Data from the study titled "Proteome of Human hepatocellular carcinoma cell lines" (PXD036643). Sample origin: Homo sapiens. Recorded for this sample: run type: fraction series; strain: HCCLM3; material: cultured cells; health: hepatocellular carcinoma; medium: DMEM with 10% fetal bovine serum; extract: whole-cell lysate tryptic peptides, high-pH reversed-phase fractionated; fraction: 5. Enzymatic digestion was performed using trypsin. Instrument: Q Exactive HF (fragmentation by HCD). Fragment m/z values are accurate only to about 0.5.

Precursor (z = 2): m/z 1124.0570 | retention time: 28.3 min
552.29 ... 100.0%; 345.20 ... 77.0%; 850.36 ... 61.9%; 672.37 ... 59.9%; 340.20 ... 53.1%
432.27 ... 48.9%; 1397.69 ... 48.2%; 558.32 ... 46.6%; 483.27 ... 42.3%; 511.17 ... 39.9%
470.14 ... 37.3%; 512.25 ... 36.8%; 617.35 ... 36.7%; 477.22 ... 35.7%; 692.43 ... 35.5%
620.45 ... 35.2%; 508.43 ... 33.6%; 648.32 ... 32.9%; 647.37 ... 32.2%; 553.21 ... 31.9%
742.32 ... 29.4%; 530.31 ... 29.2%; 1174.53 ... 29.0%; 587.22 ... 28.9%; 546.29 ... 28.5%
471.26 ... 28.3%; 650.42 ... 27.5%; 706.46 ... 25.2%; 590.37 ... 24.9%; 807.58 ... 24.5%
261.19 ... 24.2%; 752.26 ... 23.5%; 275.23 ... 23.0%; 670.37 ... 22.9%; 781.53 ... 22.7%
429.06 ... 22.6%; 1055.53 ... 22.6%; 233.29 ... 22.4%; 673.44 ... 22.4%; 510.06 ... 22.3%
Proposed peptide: FILHHSDPASSPQNVANSPTK (0.99)
Modifications: none
Chemical formula: C98H151N29O32
Precursor mass error: -3.8 ppm
Explained intensity: 36%
Cleavages seen: 9 of 20
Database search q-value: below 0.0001
Protein's organism: Homo sapiens
Observed mass: 2246.099 Da
Fragment annotation: 233.29 = a2; 261.19 = b2; 345.20 = y3; 432.27 = y4; 483.27 = a4; 511.17 = b4; 546.29 = y5; 617.35 = y6; 648.32 = b5; 850.36 = b7; 1055.53 = y10; 1174.53 = b11-H2O; 1397.69 = y14